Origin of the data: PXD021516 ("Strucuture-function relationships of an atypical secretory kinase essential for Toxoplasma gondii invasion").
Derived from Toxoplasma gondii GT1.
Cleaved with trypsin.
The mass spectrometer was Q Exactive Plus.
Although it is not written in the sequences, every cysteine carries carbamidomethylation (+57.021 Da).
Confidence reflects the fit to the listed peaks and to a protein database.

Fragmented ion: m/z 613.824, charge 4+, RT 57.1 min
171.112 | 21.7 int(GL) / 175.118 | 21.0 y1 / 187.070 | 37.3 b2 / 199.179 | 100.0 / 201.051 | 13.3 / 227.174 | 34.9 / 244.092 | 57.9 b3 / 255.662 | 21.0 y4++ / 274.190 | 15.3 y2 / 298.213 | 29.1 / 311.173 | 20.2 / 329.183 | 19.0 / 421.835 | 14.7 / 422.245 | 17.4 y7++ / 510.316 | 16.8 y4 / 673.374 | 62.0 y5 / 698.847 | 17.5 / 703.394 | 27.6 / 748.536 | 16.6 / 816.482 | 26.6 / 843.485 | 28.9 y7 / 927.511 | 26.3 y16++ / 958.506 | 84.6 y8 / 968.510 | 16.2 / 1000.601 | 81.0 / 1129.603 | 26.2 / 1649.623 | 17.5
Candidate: GEGLGNAFLSHIQAVDGIYHVVR (probable, 90%)
Mods: none
Cleavages seen: 9 of 22
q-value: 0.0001
Taxon: Toxoplasma gondii
Measured neutral mass: 2451.267 Da
Residues the ladder does not order: G1-E2, L4-A7, F8-V15, G17-I18, H20-V21